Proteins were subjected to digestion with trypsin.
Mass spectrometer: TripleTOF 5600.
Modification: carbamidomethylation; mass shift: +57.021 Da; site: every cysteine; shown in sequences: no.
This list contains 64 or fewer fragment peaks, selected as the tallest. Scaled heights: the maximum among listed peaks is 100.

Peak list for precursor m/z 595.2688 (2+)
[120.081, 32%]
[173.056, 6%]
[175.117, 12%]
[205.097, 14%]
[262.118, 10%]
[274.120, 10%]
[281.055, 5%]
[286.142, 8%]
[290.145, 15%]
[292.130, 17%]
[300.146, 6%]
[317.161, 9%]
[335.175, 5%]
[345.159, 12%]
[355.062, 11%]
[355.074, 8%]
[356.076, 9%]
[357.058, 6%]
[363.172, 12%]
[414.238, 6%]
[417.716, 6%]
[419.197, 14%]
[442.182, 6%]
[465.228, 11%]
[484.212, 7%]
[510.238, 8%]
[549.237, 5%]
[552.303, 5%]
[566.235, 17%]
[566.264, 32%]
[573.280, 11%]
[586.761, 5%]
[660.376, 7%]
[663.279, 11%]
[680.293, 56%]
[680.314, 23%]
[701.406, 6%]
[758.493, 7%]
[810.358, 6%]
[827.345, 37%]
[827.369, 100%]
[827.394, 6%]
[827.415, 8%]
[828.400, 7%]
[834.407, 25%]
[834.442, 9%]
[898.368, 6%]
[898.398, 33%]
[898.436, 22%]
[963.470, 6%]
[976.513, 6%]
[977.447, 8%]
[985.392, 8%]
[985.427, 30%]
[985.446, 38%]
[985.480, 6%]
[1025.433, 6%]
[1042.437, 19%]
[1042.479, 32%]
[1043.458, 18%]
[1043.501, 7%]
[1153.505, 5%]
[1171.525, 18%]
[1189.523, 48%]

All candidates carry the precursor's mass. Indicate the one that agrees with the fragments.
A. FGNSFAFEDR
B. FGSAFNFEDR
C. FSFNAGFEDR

Answer: B, FGSAFNFEDR. Matched fragment ions of the b and y series: 6 for A, 12 for B and 4 for C.

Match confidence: very strong, 99%
Peak assignments:
ion	m/z
y1	175.117
y2	290.145
y4	566.264
y5	680.293
y6	827.369
y7	898.398
y8	985.446
y9	1042.479
b2	205.097
b3	292.130
b4	363.172
b5	510.238
y4-NH3	549.237
y5-NH3	663.279
y6-NH3	810.358
y8-H2O++	484.212
y9-NH3	1025.433
b3-H2O	274.120
b4-H2O	345.159
a4	335.175
precursor-NH3++	586.761
precursor	1189.523
int FN	262.118
imm. F	120.081